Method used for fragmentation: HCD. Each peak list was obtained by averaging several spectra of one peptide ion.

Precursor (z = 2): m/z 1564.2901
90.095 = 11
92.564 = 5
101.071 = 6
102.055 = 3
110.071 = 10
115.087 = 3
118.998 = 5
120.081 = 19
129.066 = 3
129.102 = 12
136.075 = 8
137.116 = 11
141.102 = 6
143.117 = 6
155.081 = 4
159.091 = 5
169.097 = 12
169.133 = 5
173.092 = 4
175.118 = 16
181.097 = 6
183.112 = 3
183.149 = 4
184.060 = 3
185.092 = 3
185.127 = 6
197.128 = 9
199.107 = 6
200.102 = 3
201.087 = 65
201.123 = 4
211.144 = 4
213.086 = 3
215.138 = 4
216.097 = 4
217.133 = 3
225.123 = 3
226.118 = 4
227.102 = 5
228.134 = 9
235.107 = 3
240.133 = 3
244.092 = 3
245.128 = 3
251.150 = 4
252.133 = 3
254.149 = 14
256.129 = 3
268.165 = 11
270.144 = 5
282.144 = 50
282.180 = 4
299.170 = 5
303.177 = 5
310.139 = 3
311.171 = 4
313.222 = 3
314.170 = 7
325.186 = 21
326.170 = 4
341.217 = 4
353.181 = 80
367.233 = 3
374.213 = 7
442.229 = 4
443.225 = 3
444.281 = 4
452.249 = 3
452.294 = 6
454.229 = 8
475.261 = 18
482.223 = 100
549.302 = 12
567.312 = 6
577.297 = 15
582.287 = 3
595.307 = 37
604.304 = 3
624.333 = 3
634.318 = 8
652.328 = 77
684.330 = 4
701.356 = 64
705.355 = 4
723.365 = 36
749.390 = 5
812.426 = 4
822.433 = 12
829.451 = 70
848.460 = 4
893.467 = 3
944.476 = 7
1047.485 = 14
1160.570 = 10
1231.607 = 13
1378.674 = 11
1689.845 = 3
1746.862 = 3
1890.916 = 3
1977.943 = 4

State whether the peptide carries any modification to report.
Yes. Reportable: cyclisation to pyroglutamate on Q1.

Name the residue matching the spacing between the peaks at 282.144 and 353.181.
The peaks are 71.037 apart, matching alanine (A) with residue mass 71.037.

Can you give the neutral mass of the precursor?
The expression (m/z − 1.00728) × 2 evaluates to 3126.566 Da.

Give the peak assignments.
y1+ +R at 175.12, y2+ +Q at 303.18, y3+ +A at 374.21, y4+ +T at 475.26, y5+ +E at 604.30, y6+ +P at 701.36, y7+ +K at 829.45, y8+ +D at 944.48, y9+ +C at 1047.49, y10+ +L at 1160.57, y11+ +A at 1231.61, y12+ +F at 1378.67, y15+ +PTL at 1689.85, b3+ +Q[Gln->pyro-Glu]AV at 282.14, b4+ +A at 353.18, b5+ +E at 482.22, b6+ +I at 595.31, b7+ +G at 652.33, b8+ +A at 723.37, b9+ +V at 822.43, b10+ +A at 893.47, y6-NH3+ at 684.33, y7-NH3+ at 812.43, b6-H2O+ at 577.30, b7-H2O+ at 634.32, b8-H2O+ at 705.36, a2+ at 155.08, a3+ at 254.15, a4+ at 325.19, a5+ at 454.23, a6+ at 567.31, a7+ at 624.33, int. GA at 129.07, int. TA at 173.09, int. PT-H2O at 181.10, int. IS-H2O at 183.11, int. AL at 185.13, int. TL-H2O at 197.13, int. PT at 199.11, int. AQ at 200.10, int. AE at 201.09, int. IS at 201.12, int. TL at 215.14, int. ASG at 216.10, int. PE at 227.10, int. GAV at 228.13, int. GPT at 256.13, int. GAVA at 299.17, int. AEI at 314.17, int. IGAV at 341.22, immonium Q at 101.07, immonium E at 102.06, immonium F at 120.08

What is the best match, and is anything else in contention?
Q[Gln->pyro-Glu]AVAEIGAVASGISGSGPTLFALCDKPETAQR
Assignment confidence: confident

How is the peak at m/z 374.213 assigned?
The peak at m/z 374.213 is assigned to y3+, which represents the last 3 residues (AQR), charge 1+.